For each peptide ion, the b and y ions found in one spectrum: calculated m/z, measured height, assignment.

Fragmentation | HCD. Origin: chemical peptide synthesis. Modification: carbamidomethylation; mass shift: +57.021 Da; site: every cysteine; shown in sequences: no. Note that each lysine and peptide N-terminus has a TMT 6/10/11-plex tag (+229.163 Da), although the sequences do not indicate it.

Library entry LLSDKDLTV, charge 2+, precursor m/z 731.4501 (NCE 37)
219.134=2 = y2
343.254=37 = b1
456.338=17 = b2
508.331=5 = b5^2
543.370=5 = b3
565.845=100 = b6^2
622.387=21 = b7^2
658.397=26 = b4
672.911=17 = b8^2
804.503=15 = y5
919.530=3 = y6
1006.562=8 = y7
1119.646=10 = y8

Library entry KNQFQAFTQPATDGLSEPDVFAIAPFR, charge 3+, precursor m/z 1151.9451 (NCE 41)
175.119=14 = y1
294.218=1 = b1^2
322.187=1 = y2
351.239=5 = b2^2
415.268=24 = b3^2
419.240=19 = y3
488.803=31 = b4^2
490.277=17 = y4
552.832=100 = b5^2
587.428=13 = b1
588.351=64 = b6^2
603.361=7 = y5
661.885=21 = b7^2
674.398=8 = y6
701.471=8 = b2
712.409=12 = b8^2
776.438=6 = b9^2
821.467=7 = y7
829.530=10 = b3
920.535=26 = y8
976.598=8 = b4
1035.562=2 = y9
1104.657=12 = b5
1132.615=21 = y10
1175.694=7 = b6
1261.658=2 = y11
1322.762=4 = b7
1348.690=7 = y12
1423.810=2 = b8
1461.774=1 = y13
1518.795=5 = y14
1551.868=1 = b9

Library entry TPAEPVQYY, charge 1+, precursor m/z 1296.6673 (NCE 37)
182.081=10 = y1
331.218=100 = b1
345.145=4 = y2
428.271=3 = b2
473.203=2 = y3
499.308=44 = b3
628.350=66 = b4
669.324=4 = y5
725.403=16 = b5
824.472=10 = b6
952.530=6 = b7

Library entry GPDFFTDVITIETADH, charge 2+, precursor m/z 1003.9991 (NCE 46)
156.077=100 = y1
271.104=30 = y2
287.192=21 = b1
342.141=9 = y3
384.244=2 = b2
443.188=6 = y4
499.271=100 = b3
572.231=2 = y5
646.340=53 = b4
793.408=17 = b5
894.456=5 = b6
1009.483=82 = b7
1108.551=11 = b8
1221.635=3 = b9

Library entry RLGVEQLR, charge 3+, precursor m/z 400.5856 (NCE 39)
175.119=99 = y1
193.639=27 = b1^2
278.692=8 = b3^2
288.203=25 = y2
322.690=1 = y5^2
328.226=16 = b4^2
386.271=4 = b1
392.748=100 = b5^2
416.262=50 = y3
456.777=73 = b6^2
513.319=14 = b7^2
545.304=76 = y4
556.377=3 = b3
644.373=14 = y5
655.445=2 = b4
701.394=23 = y6
784.488=10 = b5
814.478=16 = y7
912.546=4 = b6

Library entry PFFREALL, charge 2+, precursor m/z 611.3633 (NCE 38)
132.102=31 = y1
245.186=42 = y2
389.234=69 = b4^2
453.755=61 = b5^2
474.291=67 = b2
489.274=100 = b6^2
545.816=87 = b7^2
601.367=15 = y5
621.360=66 = b3
748.435=24 = y6
895.504=37 = y7
977.541=16 = b6

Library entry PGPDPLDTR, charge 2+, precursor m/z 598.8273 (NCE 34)
175.119=8 = y1
276.167=100 = y2
384.244=5 = b2
391.194=1 = y3
596.324=75 = b4
601.330=63 = y5
806.461=3 = b6
921.488=33 = b7

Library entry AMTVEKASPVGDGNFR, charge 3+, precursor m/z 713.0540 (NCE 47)
175.119=43 = y1
301.207=57 = b1
322.187=11 = y2
432.248=33 = b2
436.230=3 = y3
493.252=100 = y4
533.295=34 = b3
559.836=14 = b6^2
595.354=9 = b7^2
608.279=2 = y5
632.364=13 = b4
638.870=8 = b8^2
665.300=6 = y6
761.406=14 = b5
764.369=2 = y7
861.421=9 = y8
948.453=5 = y9
1019.490=4 = y10